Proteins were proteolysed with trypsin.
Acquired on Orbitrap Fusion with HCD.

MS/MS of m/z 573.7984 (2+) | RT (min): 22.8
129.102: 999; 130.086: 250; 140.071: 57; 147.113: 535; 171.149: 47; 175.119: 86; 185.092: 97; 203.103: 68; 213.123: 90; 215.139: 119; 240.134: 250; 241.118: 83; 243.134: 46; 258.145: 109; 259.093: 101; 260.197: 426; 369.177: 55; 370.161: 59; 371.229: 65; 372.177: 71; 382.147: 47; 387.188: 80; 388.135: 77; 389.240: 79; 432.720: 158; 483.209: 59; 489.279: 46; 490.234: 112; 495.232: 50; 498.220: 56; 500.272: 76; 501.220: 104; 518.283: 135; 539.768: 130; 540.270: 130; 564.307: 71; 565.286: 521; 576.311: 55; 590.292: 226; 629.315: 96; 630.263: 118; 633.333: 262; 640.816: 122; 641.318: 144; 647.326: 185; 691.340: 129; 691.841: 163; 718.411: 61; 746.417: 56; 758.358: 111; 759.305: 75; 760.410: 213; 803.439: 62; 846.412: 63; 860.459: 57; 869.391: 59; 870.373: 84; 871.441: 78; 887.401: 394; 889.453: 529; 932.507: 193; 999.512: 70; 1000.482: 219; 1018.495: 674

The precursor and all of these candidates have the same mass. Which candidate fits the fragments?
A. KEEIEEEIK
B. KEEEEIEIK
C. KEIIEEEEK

Chosen: A (KEEIEEEIK). Match counts for b and y ions: 15 for A, 11 for B and 7 for C.

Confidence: 0.99
Assigned peaks:
  129.102 y1-H2O
  130.086 y1-NH3
  147.113 y1
  215.139 internal EI-CO
  240.134 b2-H2O
  241.118 b2-NH3
  243.134 internal EI
  258.145 b2
  259.093 internal EE
  260.197 y2
  369.177 b3-H2O
  370.161 b3-NH3
  371.229 y3-H2O
  372.177 internal EEI
  387.188 b3
  388.135 internal EEE
  389.240 y3
  500.272 b4
  501.220 internal EEIE
  518.283 y4
  565.286 parent-NH3++
  629.315 b5
  647.326 y5
  758.358 b6
  760.410 y6
  869.391 b7-H2O
  870.373 b7-NH3
  871.441 y7-H2O
  887.401 b7
  889.453 y7
  1000.482 b8
  1018.495 y8